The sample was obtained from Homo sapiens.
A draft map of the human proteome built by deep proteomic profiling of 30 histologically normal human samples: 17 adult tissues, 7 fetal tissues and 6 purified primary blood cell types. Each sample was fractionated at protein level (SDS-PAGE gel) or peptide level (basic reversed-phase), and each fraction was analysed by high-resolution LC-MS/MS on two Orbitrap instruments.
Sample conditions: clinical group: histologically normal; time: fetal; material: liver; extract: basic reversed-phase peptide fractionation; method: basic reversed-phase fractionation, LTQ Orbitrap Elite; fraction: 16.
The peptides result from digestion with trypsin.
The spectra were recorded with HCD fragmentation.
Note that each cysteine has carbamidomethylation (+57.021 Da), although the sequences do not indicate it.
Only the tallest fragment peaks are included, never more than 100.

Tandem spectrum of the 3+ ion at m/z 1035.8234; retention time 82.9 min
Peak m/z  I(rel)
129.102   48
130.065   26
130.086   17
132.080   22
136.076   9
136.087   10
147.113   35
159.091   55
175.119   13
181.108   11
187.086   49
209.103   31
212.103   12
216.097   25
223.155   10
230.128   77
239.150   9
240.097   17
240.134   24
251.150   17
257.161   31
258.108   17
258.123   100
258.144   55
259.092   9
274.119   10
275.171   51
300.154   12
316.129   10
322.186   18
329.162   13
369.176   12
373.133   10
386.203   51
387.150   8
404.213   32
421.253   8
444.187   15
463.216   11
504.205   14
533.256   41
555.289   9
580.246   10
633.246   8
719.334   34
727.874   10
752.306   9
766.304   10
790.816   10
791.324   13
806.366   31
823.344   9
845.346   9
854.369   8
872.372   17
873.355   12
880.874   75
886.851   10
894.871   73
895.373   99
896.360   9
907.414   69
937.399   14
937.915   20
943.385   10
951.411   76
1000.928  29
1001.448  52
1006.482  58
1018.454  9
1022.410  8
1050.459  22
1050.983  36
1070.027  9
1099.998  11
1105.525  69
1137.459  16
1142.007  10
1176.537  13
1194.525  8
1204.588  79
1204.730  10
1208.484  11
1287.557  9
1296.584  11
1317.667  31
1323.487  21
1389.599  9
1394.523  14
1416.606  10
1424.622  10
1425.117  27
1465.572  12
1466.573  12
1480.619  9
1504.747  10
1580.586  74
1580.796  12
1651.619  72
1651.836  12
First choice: AWADADNYCRLEDAHLVVVTSWEEQK [99%]
Mods: only the fixed ones
Monoisotopic mass: 3104.4298 Da
Mass error: +6.0 ppm
Explained intensity: 47%
Protein match: Asialoglycoprotein receptor 1 (ASGR1, P07306)
Residues: 174-199
Stretches of unproven order: A1-W2, A5-D13, A14-H15
Matched peaks:
129.102  y1-H2O+
130.086  y1-NH3+
136.076  imm. Y
147.113  y1+
159.091  imm. W
230.128  a2+
257.161  y2-H2O+
258.108  int(ADA)
258.123  b2+
258.144  y2-NH3+
275.171  y2+
322.186  int(AHL)
329.162  b3+
373.133  int(ADAD)
386.203  y3-H2O+
387.150  int(EEQ)
404.213  y3+
421.253  int(AHLV)
444.187  b4+
504.205  int(TSWE)
533.256  y4+
719.334  y5+
790.816  b13++
791.324  b13++ isotope
806.366  y6+
894.871  b15++
895.373  b15++ isotope
907.414  y7+
951.411  b16++
1006.482  y8+